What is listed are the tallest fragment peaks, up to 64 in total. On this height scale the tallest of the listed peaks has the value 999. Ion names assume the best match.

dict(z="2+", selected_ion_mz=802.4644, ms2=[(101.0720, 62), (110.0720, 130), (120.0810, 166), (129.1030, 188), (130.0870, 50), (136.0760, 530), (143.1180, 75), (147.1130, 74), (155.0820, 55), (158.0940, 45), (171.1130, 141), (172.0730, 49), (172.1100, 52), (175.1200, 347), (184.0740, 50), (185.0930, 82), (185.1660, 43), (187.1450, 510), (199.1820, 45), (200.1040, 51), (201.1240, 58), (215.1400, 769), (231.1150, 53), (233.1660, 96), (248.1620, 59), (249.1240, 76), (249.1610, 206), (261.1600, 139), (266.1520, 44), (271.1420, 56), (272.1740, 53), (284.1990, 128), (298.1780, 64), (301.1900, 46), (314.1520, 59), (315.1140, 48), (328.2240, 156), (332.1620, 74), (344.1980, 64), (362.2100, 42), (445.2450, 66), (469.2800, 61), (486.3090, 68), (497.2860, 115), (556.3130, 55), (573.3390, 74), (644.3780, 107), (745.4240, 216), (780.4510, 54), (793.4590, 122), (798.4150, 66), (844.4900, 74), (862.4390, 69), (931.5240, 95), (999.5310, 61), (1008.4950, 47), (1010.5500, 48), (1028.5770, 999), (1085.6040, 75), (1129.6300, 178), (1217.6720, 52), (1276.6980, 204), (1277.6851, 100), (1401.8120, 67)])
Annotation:
175.1200: y1 +R
486.3090: y4 +PTI
573.3390: y5 +S
644.3780: y6 +A
745.4240: y7 +T
844.4900: y8 +V
931.5240: y9 +S
1028.5770: y10 +P
1129.6300: y11 +T
1276.6980: y12 +F
215.1400: b2 +TL
328.2240: b3 +I
158.0940: y1-NH3
469.2800: y4-NH3
556.3130: y5-NH3
187.1450: a2
793.4590: precursor-H2O^2
185.0930: internal PS
201.1240: internal VT
231.1150: internal FT-H2O
233.1660: internal IF-CO
249.1240: internal FT
261.1600: internal IF
344.1980: internal IFT-H2O
362.2100: internal IFT
120.0810: imm F
Peptide: TLIFTPSVTASPTIR
Certainty: fairly high
Mods: none
Intensity explained: 60%
From protein: Uncharacterized protein (NCU00072, Q7RX78)
Protein's organism: Neurospora crassa

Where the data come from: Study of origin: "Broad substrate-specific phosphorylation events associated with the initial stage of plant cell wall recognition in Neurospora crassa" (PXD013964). The sample is from Neurospora crassa. The sample: strain: FGSC 2489; genotype: wild type; medium: Vogel's salts, pre-grown on 2% sucrose; treatment: D-xylose; dose: 2 mM; time: 2 minute. Digest: trypsin. MS used: Q Exactive.